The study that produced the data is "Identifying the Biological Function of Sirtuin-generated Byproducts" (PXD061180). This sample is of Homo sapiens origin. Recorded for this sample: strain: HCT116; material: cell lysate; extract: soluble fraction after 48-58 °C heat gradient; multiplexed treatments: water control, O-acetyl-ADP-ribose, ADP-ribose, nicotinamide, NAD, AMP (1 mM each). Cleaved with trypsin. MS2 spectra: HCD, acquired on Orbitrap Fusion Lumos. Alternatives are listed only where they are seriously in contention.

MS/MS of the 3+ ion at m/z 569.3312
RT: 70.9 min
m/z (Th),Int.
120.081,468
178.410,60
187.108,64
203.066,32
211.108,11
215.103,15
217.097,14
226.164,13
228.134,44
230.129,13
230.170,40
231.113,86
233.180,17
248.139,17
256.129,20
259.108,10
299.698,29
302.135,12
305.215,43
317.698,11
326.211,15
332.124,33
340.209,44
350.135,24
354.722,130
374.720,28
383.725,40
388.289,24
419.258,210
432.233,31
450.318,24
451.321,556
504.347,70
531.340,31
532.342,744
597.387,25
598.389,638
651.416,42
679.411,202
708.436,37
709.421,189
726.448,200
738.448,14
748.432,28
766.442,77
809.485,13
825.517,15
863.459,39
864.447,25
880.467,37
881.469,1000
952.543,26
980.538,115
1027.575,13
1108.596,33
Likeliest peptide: [+304.2071]-NLFSDVQFK[+304.2071]
Confidence: 99%
Not ruled out: n/a
Chemical formula: C67[13C]14H126N14[15N]4O21 | Calculated mass: 1704.9696 Da | Error: +1.3 ppm | Explained intensity: 87% | Bonds covered: 8 of 8 | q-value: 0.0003 | Protein: X-ray repair cross-complementing protein 6 (XRCC6, P12956) | Residues: 152-160 | Observed mass: 1704.972 Da | Stretches of unproven order: none
Ions assigned: 120.081 [Imm-F]; 187.108 [int. DV-CO]; 203.066 [int. SD]; 215.103 [int. DV]; 226.164 [y1++]; 228.134 [int. VQ]; 299.698 [y2++]; 302.135 [int. SDV]; 305.215 [intact tag]; 332.124 [int. FSD-H2O]; 350.135 [int. FSD]; 419.258 [b1+]; 451.321 [y1+]; 504.347 [a2+]; 532.342 [b2+]; 598.389 [y2+]; 651.416 [a3+]; 679.411 [b3+]; 708.436 [y3-H2O+]; 709.421 [y3-NH3+]; 726.448 [y3+]; 738.448 [a4+]; 748.432 [b4-H2O+]; 766.442 [b4+]; 825.517 [y4+]; 863.459 [b5-H2O+]; 864.447 [b5-NH3+]; 881.469 [b5+]; 952.543 [a6+]; 980.538 [b6+]; 1027.575 [y6+]; 1108.596 [b7+]